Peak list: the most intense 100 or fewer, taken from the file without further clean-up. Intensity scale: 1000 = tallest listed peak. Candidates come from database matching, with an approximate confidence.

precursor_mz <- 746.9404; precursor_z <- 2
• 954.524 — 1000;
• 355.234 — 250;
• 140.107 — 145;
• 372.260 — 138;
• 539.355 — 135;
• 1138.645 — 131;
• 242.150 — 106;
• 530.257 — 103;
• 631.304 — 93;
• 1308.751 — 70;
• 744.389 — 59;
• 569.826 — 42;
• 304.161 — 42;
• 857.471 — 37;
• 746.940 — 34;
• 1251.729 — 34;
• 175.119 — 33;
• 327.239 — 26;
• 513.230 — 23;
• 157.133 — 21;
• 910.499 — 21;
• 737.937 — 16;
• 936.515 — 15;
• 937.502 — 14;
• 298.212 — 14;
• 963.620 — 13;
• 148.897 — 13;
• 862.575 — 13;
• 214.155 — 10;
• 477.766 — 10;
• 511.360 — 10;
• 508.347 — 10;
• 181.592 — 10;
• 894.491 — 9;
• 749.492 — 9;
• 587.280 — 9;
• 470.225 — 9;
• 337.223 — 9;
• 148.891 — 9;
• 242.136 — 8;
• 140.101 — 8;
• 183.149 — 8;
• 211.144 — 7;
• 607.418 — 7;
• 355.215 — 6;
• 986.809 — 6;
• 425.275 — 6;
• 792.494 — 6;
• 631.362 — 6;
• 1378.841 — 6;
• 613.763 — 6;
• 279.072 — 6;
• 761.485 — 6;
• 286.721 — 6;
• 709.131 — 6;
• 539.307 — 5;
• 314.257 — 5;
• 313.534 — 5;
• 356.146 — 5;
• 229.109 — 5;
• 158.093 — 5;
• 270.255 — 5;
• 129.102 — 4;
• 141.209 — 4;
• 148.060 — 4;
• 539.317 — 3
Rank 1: [+56.0262]-KGLK[+56.0262]PLLTPEER
Match probability: 0.60
Could also be: K[+56.0262]GLK[+56.0262]PLLTPEER (prob. 0.25)
The peaks do not settle the modification site.
From protein: Roadblock/LAMTOR2 domain-containing protein (NVIE_016030, A0A060HKV5); Position in protein: 40-51; Precursor neutral mass: 1491.866 Da
Peak labels for the leading candidate:
y1 175.119
y2 304.161
y4 530.257
y5 631.304
y6 744.389
y7 857.471
y8 954.524
y8 2+ 477.766
y9 1138.645
y9 2+ 569.826
y10 1251.729
y11 1308.751
b2 242.150
b3 355.234
b4 539.355
b6 749.492
b7 862.575
b8 963.620
y1-NH3 158.093
y4-NH3 513.230
y8-H2O 936.515
y8-NH3 937.502
b3-H2O 337.223
a1 157.133
a2 214.155
a3 327.239
a4 511.360
p-H2O 2+ 737.937
p 2+ 746.940
PL-CO internal 183.149
PL internal 211.144
LK[+56.0262] internal 298.212
PEE internal 356.146
PLLT internal 425.275
LK[+56.0262]PL internal 508.347

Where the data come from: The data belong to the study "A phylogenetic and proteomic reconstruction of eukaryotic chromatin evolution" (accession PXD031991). Conditions of this sample: organism: Acanthamoeba castellanii; extract: acid-extracted histones. Enzyme: trypsin. Run on Orbitrap Fusion Lumos, fragmented with HCD.